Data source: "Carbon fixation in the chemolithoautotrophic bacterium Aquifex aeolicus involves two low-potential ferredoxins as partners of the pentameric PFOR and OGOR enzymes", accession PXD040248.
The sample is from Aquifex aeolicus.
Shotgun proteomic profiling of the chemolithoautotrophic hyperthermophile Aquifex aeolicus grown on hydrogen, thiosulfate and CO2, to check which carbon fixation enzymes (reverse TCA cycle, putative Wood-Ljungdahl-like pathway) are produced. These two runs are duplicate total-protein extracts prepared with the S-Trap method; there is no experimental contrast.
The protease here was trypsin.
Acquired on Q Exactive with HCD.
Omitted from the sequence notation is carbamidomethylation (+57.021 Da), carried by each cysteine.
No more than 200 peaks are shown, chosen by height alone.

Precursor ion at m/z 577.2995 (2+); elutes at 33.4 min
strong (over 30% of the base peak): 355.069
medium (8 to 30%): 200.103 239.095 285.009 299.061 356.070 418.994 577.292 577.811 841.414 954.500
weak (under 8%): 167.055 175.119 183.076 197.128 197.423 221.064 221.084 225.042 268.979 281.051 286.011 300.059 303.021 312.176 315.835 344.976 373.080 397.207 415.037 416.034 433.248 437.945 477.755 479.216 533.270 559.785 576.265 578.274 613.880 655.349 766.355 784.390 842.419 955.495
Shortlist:
1) AQIGEETIHR: secure
Mods: none | Theoretical neutral mass: 1152.5887 Da | Error: -3.7 ppm | Intensity explained: 23% | Bond coverage: 6 of 9
Labelled peaks:
m/z 175.119: y1
m/z 183.076: b2-NH3
m/z 200.103: b2
m/z 312.176: y2
m/z 477.755: y8^2
m/z 533.270: y9-NH3^2
m/z 655.349: y5
m/z 784.390: y6
m/z 841.414: y7
m/z 842.419: y7+i
m/z 954.500: y8
m/z 955.495: y8+i